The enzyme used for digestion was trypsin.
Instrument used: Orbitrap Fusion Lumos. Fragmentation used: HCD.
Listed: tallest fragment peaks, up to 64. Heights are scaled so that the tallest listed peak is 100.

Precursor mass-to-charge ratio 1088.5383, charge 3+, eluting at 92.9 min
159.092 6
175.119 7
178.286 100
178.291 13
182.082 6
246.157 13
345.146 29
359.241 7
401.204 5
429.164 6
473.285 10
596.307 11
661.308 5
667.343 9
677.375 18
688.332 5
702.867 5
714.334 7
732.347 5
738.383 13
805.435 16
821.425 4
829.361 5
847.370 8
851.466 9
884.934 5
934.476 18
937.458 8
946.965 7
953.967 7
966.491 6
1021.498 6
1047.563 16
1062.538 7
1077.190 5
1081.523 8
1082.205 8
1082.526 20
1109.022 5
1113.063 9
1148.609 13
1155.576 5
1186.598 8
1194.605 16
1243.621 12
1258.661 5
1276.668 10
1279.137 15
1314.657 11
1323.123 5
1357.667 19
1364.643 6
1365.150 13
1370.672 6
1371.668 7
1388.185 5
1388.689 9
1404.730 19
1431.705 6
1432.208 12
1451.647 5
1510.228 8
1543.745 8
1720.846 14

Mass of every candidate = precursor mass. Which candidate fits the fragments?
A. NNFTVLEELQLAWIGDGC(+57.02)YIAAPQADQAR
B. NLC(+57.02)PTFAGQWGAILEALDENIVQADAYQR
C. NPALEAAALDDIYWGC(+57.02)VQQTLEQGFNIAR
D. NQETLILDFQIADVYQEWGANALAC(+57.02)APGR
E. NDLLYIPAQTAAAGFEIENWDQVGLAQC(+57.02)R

Option: C; peptide: NPALEAAALDDIYWGC(+57.02)VQQTLEQGFNIAR. b and y ion matches: 3 for A, 1 for B, 23 for C, 2 for D and 2 for E.

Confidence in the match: 99%
Peaks accounted for: imm. W 159.092 | y1 175.119 | y2 246.157 | y3 359.241 | y4 473.285 | b6 596.307 | b7 667.343 | y6 677.375 | y12++ 702.867 | b8 738.383 | y7 805.435 | b9 851.466 | y8 934.476 | y16++ 953.967 | b10 966.491 | y9 1047.563 | b11 1081.523 | precursor-H2O+++ 1082.526 | y10 1148.609 | b12 1194.605 | y11-H2O 1258.661 | y11 1276.668 | b13 1357.667 | y12 1404.730 | b14 1543.745 | y15 1720.846